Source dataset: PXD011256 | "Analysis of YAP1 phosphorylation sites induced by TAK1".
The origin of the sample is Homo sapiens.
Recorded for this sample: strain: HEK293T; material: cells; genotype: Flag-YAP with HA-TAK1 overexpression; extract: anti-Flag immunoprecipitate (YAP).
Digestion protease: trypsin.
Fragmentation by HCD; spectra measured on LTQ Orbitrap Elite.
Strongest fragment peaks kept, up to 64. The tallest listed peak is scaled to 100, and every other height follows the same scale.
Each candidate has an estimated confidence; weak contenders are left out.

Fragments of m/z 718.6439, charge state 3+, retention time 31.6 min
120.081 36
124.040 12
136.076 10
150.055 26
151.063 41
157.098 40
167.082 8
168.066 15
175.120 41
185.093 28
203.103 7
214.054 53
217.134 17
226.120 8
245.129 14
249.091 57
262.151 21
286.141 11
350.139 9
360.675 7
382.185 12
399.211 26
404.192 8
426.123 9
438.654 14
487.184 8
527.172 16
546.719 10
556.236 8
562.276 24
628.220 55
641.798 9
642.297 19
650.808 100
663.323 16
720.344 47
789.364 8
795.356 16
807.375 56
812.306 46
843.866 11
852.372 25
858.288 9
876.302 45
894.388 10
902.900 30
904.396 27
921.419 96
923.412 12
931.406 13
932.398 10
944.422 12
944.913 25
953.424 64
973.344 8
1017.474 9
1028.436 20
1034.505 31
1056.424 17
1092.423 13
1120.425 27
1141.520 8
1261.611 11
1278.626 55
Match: TM(ox)TTNSSDPFLNSGTYHSR and a sodium ion in place of a proton (+21.982 Da), position not fixed by the fragments - 90%
From protein: Transcriptional coactivator YAP1 (YAP1, P46937)
Position in protein: 376-394
Protein's organism: Homo sapiens
Peak identities:
- 921.419: y8
- 953.424: y17 2+
- 249.091: b2
- 807.375: y7
- 1278.626: y11
- 720.344: y6
- 812.306: b8-CH4SO
- 876.302: b8
- 175.120: y1
- 120.081: Imm-F
- 1034.505: y9
- 902.900: y16 2+
- 185.093: b2-CH4SO
- 1120.425: b10
- 904.396: y8-NH3
- 399.211: y3
- 944.913: y17-NH3 2+
- 852.372: y15 2+
- 562.276: y4
- 262.151: y2
- 1056.424: b10-CH4SO
- 217.134: int(PF-CO)
- 663.323: y5
- 795.356: y14 2+
- 245.129: int(PF)
- 382.185: y3-NH3
- 944.422: y17-H2O 2+
- 1261.611: y11-NH3
- 843.866: y15-NH3 2+
- 286.141: b3-CH4SO
- 136.076: Imm-Y
- 894.388: y16-NH3 2+
- 426.123: int(NSSD(na))
- 1017.474: y9-NH3
- 350.139: b3
- 858.288: b8-H2O
- 404.192: y7 2+
- 789.364: y7-H2O
- 203.103: int(TT)
- 360.675: y6 2+